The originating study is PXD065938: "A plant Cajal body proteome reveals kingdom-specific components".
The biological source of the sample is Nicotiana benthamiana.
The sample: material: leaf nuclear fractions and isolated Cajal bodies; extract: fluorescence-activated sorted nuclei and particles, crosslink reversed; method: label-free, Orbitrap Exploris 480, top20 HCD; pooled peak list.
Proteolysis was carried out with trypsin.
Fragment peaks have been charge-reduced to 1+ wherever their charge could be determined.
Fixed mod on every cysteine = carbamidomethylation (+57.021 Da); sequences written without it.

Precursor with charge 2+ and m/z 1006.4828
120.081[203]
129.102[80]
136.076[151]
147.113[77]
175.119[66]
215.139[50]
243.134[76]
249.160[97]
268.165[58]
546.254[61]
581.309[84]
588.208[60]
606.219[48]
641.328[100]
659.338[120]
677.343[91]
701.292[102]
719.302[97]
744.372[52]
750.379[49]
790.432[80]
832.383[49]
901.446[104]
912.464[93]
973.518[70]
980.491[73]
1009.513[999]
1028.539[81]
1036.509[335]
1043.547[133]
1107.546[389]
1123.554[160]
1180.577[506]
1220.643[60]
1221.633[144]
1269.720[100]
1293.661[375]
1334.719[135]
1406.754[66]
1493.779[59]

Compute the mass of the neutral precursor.
It comes to 2010.951 Da, via (m/z − 1.00728) × 2.

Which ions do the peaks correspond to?
| m/z | ion |
|---|---|
| 147.113 | y1 +K |
| 581.309 | y4 +FTW |
| 744.372 | y5 +Y |
| 912.464 | y7 +PA |
| 1009.513 | y8 +P |
| 1123.554 | y9 +N |
| 1180.577 | y10 +G |
| 1293.661 | y11 +I |
| 1406.754 | y12 +I |
| 1493.779 | y13 +S |
| 606.219 | b6 |
| 719.302 | b7 +I |
| 832.383 | b8 +I |
| 129.102 | y1-18 |
| 588.208 | b6-18 |
| 701.292 | b7-18 |
| 120.081 | Imm-F |
| 136.076 | Imm-Y |

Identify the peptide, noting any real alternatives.
DVGSCSIIGNPPAYFTWK
Probability: 99%

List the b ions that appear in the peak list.
b6, b7 and b8.

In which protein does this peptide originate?
Nuclear pore complex protein NUP160 homolog isoform X1 (LOC104225265, A0A1U7WDK3, Nicotiana sylvestris), residues 46 to 63 (not unique: other genes encoding it, 4).